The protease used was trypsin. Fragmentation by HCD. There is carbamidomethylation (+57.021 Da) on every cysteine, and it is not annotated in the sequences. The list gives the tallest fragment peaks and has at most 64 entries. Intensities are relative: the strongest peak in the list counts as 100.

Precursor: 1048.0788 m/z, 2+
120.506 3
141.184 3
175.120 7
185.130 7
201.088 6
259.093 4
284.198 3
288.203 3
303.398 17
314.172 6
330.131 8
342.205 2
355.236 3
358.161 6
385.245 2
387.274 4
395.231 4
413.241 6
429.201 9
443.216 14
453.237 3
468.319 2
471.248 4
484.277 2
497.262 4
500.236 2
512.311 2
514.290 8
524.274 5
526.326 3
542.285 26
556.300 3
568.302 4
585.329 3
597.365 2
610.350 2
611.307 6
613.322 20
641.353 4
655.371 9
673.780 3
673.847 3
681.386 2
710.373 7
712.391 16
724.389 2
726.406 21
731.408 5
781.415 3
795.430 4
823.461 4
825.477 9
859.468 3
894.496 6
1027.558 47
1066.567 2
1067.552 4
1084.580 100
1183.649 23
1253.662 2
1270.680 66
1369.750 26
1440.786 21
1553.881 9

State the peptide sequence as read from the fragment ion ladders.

The precursor's neutral mass is 2094.143 Da, given m/z 1048.0788 and charge 2+.

y series, read from the C-terminus, starting from water plus a proton (19.018):
y1 175.120: +156.102 = R
y2 288.203: +113.083 = L/I
y3 387.274: +99.071 = V
y? 731.408: +344.134 = an unresolved gap
y? 859.468: +128.060 = Q
y? 1027.558: +168.090 = tentatively A + P, order unknown
y? 1084.580: +57.022 = G
y? 1183.649: +99.069 = V
y? 1270.680: +87.031 = S
y? 1369.750: +99.070 = V
y? 1440.786: +71.036 = A
y? 1553.881: +113.095 = L/I
Subtracting the last y ion from MH+: 541.27 = an unresolved gap

b series | from N-terminus | start H+ (1.007):
b2 185.130: +184.123 = tentatively A + L/I, order unknown
b3 314.172: +129.042 = E
b4 443.216: +129.044 = E
b5 542.285: +99.069 = V
b6 655.371: +113.086 = L/I
b7 726.406: +71.035 = A
b8 825.477: +99.071 = V

Putting the steps together: (184.123 Da)EEVLAVSVG(168.090 Da)Q(344.134 Da)VLR. This is not a full sequence. I and L are not distinguished.

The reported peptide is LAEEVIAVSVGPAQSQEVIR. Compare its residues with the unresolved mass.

184.123: LA, 184.121 by calculation
168.090: PA, 168.090 by calculation
344.134: SQE, 344.133 by calculation
The whole peptide comes to 2094.132 Da, against 2094.143 measured.

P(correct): 0.99
Peak identities: 175.120 = y(1), 185.130 = b(2), 201.088 = internal-AE, 259.093 = internal-EE, 284.198 = internal-VIA, 288.203 = y(2), 314.172 = b(3), 330.131 = internal-AEE, 342.205 = internal-EVI, 358.161 = internal-EEV, 387.274 = y(3), 413.241 = internal-EVIA, 429.201 = internal-AEEV, 443.216 = b(4), 471.248 = internal-EEVI, 514.290 = a(5), 524.274 = b(5)-H2O, 542.285 = b(5), 655.371 = b(6), 712.391 = y(14)-NH3++, 726.406 = b(7), 731.408 = y(6), 825.477 = b(8), 859.468 = y(7), 894.496 = b(9)-H2O, 1027.558 = y(9), 1066.567 = y(10)-H2O, 1067.552 = y(10)-NH3, 1084.580 = y(10), 1183.649 = y(11), 1253.662 = y(12)-NH3, 1270.680 = y(12), 1369.750 = y(13), 1440.786 = y(14), 1553.881 = y(15)